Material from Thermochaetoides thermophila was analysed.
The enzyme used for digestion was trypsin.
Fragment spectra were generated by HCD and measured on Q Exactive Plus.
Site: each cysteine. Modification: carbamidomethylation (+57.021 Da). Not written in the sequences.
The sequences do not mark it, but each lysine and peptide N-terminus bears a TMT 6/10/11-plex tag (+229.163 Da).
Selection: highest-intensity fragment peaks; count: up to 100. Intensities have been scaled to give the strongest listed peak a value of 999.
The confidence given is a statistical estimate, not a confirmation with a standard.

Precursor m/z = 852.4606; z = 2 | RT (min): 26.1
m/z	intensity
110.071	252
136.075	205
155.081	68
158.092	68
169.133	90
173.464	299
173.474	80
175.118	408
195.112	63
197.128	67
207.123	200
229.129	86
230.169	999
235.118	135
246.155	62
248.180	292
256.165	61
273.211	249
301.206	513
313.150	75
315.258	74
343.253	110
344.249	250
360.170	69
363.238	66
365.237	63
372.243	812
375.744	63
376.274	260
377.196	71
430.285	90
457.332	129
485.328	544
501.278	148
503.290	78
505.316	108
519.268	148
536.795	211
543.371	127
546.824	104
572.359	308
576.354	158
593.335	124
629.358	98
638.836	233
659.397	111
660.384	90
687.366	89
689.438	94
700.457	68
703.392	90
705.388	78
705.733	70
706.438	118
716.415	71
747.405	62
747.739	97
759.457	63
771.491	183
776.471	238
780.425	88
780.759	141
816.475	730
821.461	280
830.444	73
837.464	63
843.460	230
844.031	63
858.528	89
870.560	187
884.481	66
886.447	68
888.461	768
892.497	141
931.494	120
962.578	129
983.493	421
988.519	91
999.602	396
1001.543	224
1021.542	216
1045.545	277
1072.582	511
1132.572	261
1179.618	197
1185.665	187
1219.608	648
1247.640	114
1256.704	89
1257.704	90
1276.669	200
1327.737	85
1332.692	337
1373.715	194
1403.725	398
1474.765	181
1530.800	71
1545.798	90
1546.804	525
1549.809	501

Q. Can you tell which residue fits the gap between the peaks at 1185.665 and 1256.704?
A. Spacing 71.039 -> alanine (A), residue mass 71.037.

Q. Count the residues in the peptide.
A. 16 amino acid residues.

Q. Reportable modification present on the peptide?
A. None to report.

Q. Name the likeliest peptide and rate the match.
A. {"AALSSGGDLAIAAMAR": "fairly confident, 90%"}

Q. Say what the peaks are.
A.
ion	m/z
tag ion	230.169
b2	372.243
b8	888.461
y8	816.475
y13	1219.608
b3	485.328
b1	301.206
b10	1072.582
y1	175.118
y15	1403.725
y14	1332.692
b4	572.359
y11	1045.545
y12	1132.572
a2	344.249
a1	273.211
p-18^2	843.460
b9	1001.543
b11	1185.665
y5	519.268
a3	457.332
y9	931.494
b5	659.397
y10	988.519
y7	703.392
b12 isotope	1257.704
b12	1256.704
y2-17	229.129
b13	1327.737
y3	377.196
b6	716.415
y3-17	360.170
y1-17	158.092
y2	246.155
internal AIA	256.165

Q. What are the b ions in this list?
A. b1, b2, b3, b4, b5, b6, b8, b9, b10, b11, b12 and b13.

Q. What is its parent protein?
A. pyridoxal 5'-phosphate synthase (glutamine hydrolyzing) (CTHT_0037170, G0S7V9, Chaetomium thermophilum), residues 186 to 201.

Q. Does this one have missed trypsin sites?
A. There are none.

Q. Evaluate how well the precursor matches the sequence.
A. Theoretical m/z = 852.4692, thus error = -10.1 ppm.